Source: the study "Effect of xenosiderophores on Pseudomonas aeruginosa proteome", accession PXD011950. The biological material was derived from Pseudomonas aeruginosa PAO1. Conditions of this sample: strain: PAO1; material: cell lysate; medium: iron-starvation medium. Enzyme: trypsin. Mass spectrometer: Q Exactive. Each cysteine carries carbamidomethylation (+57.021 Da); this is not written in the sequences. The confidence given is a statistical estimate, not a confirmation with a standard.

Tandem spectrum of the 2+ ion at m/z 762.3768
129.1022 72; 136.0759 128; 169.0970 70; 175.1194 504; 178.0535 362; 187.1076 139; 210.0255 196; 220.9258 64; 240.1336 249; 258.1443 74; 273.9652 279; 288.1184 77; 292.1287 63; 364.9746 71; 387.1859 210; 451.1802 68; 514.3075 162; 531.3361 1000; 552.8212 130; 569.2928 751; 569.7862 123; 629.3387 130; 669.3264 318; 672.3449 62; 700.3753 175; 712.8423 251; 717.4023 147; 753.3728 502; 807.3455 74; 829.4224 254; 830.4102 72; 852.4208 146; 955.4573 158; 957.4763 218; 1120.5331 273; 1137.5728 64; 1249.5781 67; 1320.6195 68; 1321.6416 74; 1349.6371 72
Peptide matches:
- VSAEYQEADSRLR, 0.99
Mass error: +1.0 ppm
Share of listed intensity explained: 78%
Cleavages seen: 7 of 12
Protein match: Fe(3+)-pyochelin receptor (fptA, P42512)
Taxon: Pseudomonas aeruginosa
Precursor neutral mass: 1522.739 Da
Explained peaks:
175.1194 y_1
531.3361 y_4
717.4023 y_6
1137.5728 y_9
569.2928 y_9++
669.3264 y_11++
712.8423 y_12++
187.1076 b_2
258.1443 b_3
387.1859 b_4
807.3455 b_7
1349.6371 b_12
514.3075 y_4-NH3
629.3387 y_5-NH3
700.3753 y_6-NH3
829.4224 y_7-NH3
957.4763 y_8-NH3
1120.5331 y_9-NH3
1249.5781 y_10-NH3
1320.6195 y_11-NH3
169.0970 b_2-H2O
240.1336 b_3-H2O
1321.6416 a_12
753.3728 precursor-H2O++
288.1184 int(SAE)
292.1287 int(YQ)
451.1802 int(SAEY)
136.0759 Y immonium